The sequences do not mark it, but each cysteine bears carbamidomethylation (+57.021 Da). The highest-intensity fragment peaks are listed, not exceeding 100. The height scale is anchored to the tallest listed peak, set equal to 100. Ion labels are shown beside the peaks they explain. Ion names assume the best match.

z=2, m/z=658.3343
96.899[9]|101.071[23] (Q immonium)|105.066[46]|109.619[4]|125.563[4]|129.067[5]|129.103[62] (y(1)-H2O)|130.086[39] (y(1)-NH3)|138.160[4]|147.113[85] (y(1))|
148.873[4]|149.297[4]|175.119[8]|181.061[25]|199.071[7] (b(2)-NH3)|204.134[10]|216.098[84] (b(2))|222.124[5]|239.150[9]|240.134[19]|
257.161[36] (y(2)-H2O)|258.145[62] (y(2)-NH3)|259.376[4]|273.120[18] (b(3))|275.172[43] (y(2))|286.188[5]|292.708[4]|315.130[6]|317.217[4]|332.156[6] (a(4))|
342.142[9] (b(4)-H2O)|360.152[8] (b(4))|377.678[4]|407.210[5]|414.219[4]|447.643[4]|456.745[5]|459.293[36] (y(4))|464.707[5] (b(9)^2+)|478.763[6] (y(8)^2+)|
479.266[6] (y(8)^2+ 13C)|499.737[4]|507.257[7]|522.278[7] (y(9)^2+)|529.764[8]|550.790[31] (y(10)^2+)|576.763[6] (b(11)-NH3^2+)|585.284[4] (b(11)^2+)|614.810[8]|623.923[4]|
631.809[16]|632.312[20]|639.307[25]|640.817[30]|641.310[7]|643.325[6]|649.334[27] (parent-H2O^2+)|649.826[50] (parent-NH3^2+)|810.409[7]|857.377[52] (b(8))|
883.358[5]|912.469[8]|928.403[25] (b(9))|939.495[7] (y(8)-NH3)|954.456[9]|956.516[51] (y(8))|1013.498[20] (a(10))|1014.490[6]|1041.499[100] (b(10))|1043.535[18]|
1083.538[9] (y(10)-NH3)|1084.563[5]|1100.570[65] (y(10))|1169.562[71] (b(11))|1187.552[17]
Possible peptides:
* SQGSPERDALQK (confident, 99%)
Modified residues: none | Elemental formula: C53H90N18O21 | Theoretical neutral mass: 1314.6528 Da | Precursor error: +1.0 ppm | Share of listed intensity explained: 72% | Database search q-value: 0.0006 | Order taken from the database: S1-Q2, P5-D8

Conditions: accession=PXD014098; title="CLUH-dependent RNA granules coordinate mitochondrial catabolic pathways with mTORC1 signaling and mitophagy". Sample: Mus musculus. Experimental condition: material: primary hepatocytes; genotype: liver-specific Cluh knockout. The digestion used trypsin. Mass spectrometer: Q Exactive. Fragmentation method: HCD.